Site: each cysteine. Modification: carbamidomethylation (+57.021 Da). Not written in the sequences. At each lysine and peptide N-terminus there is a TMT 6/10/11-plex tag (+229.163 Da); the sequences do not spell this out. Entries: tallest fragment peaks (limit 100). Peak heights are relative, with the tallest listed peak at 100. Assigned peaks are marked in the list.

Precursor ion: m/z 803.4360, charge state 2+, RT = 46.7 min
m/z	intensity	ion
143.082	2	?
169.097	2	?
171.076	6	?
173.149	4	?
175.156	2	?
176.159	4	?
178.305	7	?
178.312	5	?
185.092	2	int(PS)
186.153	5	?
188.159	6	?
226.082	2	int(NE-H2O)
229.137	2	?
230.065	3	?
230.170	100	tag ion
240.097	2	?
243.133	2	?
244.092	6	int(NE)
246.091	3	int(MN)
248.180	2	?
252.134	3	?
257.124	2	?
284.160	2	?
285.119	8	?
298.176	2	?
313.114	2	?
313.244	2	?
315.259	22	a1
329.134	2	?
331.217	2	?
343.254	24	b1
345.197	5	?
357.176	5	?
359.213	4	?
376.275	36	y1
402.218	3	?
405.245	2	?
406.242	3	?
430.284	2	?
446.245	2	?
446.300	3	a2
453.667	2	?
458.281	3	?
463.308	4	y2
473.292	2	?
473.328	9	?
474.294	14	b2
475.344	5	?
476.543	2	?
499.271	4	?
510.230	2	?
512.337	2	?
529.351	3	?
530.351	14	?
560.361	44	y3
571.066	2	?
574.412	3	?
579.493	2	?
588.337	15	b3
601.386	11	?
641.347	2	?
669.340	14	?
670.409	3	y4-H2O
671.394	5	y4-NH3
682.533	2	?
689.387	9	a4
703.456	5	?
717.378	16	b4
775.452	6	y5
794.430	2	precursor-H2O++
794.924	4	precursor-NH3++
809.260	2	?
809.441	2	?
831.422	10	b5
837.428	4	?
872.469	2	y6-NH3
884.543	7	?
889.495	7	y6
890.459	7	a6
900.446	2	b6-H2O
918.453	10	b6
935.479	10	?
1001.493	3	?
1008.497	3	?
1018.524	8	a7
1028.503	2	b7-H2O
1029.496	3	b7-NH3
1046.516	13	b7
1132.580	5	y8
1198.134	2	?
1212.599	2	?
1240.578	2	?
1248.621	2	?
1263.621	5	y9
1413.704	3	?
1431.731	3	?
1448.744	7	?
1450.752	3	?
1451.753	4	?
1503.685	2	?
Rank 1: IMNENSQPSK (very strong)
Modifications: only the fixed ones; Formula: C62[13C]8H118N16[15N]2O22S; Calculated mass: 1604.8598 Da; Mass error: -1.5 ppm; Protein's organism: Mus musculus; Specificity: one end was not made by the enzyme

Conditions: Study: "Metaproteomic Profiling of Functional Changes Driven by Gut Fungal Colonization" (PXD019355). Species: Mus musculus. The sample: material: jejunal tissue. Protease for the digest: trypsin. Recorded with HCD fragmentation (instrument: Orbitrap Fusion Lumos).